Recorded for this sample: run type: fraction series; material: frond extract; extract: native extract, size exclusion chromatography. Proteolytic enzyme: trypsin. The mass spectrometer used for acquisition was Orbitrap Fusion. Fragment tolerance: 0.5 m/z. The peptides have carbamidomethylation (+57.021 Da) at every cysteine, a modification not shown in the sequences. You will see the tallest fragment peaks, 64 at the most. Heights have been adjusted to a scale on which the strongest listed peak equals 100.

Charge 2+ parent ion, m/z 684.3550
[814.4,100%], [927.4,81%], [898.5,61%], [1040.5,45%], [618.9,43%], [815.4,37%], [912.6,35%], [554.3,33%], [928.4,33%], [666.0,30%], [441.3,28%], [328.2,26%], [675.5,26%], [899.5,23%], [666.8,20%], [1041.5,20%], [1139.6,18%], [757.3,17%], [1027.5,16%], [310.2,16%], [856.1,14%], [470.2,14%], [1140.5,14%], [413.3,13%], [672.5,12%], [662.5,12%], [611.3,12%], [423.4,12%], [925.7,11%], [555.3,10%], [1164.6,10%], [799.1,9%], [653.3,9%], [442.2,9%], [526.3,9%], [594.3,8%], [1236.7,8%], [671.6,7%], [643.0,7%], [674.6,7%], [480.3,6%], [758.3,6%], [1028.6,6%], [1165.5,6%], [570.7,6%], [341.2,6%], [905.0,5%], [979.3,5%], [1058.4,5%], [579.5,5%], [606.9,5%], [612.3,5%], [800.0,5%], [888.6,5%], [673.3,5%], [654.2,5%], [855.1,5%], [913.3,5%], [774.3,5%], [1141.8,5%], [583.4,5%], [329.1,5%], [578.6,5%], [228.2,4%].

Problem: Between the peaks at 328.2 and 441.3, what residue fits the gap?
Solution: Delta = 113.1; match: leucine or isoleucine (L/I) (residue mass 113.1).

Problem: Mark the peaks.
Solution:
  480.3 y4
  594.3 y5
  757.3 y6
  814.4 y7
  927.4 y8
  1040.5 y9
  1139.6 y10
  1236.7 y11
  618.9 y11^2
  328.2 b3
  441.3 b4
  554.3 b5
  611.3 b6
  774.3 b7
  888.6 b8
  1164.6 b10
  310.2 b3-H2O
  423.4 b4-H2O
  413.3 a4
  526.3 a5
  583.4 a6
  675.5 prec-H2O^2
  442.2 b4 13C
  555.3 b5 13C
  612.3 b6 13C
  758.3 y6 13C
  815.4 y7 13C
  928.4 y8 13C
  1041.5 y9 13C
  1140.5 y10 13C
  1165.5 b10 13C

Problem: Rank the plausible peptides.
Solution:
1. MPVIIGYNFEGK [near certain, 99%]

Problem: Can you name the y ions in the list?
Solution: y4, y5, y6, y7, y8, y9, y10 and y11.